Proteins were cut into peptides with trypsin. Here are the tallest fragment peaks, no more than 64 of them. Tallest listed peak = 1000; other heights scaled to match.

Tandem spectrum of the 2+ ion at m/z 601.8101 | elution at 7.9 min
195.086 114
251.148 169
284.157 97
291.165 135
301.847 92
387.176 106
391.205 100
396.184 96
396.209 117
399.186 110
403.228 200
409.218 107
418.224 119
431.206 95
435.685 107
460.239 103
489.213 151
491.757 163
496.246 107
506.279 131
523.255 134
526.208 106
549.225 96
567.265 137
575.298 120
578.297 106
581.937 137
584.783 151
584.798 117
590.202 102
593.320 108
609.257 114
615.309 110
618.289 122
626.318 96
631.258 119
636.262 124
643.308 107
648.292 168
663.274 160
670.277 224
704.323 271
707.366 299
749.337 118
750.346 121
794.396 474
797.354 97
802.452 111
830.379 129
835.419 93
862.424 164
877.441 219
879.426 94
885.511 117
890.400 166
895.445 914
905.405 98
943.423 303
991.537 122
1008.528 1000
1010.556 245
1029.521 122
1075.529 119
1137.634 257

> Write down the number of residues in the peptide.
Residues: 11.

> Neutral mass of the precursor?
Neutral mass: 1201.606 Da; formula: (m/z − 1.00728) × 2.

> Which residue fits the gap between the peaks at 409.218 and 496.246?
Subtraction gives 87.028, which matches the residue mass of serine (S) (87.032).

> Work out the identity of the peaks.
{"y9": 1008.528, "y8": 895.445, "y7": 794.396, "b9": 943.423, "y6": 707.366, "y8-H2O": 877.441, "b2": 195.086, "b6": 643.308, "b4": 409.218, "b5": 496.246, "b4-H2O": 391.205}

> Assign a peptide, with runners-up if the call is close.
GHLTSFADNLK (prob. 0.99)

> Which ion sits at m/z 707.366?
m/z 707.366 is labelled y6, which refers to the last 6 residues (FADNLK), charge 1+.

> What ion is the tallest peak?
The ion y9 accounts for m/z 1008.528: the last 9 residues (LTSFADNLK), charge 1+.

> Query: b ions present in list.
b2, b4, b5, b6 and b9.

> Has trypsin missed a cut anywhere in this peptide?
The peptide contains none.